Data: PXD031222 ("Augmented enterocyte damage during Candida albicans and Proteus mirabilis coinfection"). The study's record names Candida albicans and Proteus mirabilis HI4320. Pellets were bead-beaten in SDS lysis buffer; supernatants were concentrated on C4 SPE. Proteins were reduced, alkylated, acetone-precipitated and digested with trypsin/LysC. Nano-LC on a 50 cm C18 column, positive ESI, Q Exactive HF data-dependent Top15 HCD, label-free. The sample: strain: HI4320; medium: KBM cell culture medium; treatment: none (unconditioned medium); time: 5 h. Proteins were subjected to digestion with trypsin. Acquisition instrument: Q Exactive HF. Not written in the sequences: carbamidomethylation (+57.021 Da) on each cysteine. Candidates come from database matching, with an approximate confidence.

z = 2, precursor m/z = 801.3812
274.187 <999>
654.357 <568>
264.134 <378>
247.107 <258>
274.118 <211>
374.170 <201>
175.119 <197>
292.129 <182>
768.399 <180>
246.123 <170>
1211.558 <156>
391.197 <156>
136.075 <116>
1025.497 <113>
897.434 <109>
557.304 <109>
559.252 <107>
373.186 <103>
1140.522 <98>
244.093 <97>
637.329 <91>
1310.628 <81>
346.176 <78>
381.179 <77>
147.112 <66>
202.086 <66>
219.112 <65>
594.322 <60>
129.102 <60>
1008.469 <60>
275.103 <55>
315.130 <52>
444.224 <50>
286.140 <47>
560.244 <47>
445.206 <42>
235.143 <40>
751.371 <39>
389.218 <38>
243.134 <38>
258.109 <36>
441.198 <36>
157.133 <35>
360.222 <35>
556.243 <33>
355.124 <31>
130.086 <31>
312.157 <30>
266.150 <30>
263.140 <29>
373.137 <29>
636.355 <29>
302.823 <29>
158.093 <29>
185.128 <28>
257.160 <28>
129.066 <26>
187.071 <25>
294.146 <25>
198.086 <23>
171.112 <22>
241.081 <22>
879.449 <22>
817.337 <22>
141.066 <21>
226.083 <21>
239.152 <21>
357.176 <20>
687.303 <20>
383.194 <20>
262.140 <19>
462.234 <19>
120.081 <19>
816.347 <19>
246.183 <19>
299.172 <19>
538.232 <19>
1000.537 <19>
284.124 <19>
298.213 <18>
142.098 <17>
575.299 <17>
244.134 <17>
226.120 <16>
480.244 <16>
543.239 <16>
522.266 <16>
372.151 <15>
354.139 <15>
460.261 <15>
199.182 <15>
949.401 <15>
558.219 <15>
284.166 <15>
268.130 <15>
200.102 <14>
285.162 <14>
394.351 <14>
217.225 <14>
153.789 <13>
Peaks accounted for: 175.119 (y1), 274.187 (y2), 389.218 (y3), 557.304 (y5), 654.357 (y6), 768.399 (y7), 897.434 (y8), 1025.497 (y9), 1140.522 (y10), 1211.558 (y11), 1310.628 (y12), 292.129 (b2), 391.197 (b3), 462.234 (b4), 158.093 (y1-NH3), 257.160 (y2-NH3), 637.329 (y6-NH3), 751.371 (y7-NH3), 1008.469 (y9-NH3), 274.118 (b2-H2O), 275.103 (b2-NH3), 373.186 (b3-H2O), 374.170 (b3-NH3), 444.224 (b4-H2O), 445.206 (b4-NH3), 559.252 (b5-H2O), 687.303 (b6-H2O), 816.347 (b7-H2O), 817.337 (b7-NH3), 264.134 (a2), 171.112 (int VA), 187.071 (int AD), 235.143 (int YV-CO), 244.093 (int DQ), 258.109 (int QE), 263.140 (int YV), 266.150 (int PPA), 284.124 (int PAD), 286.140 (int VAD), 315.130 (int ADQ), 354.139 (int QEN-H2O), 355.124 (int DQE-H2O), 372.151 (int QEN), 373.137 (int DQE), 381.179 (int PPAD), 383.194 (int PADV), 480.244 (int PPADV), 136.075 (Y immonium)
Sequence: QYVADQENPPADVR
P(correct): 99%
Theoretical neutral mass: 1600.7481 Da
Error: -0.2 ppm
Explained intensity: 74%
Bonds covered: 11 of 13
Protein: Type VI secretion system contractile sheath large subunit (PMI0748, B4ET60)
Position in protein: 436-449
Taxon: Proteus mirabilis
Measured neutral mass: 1600.748 Da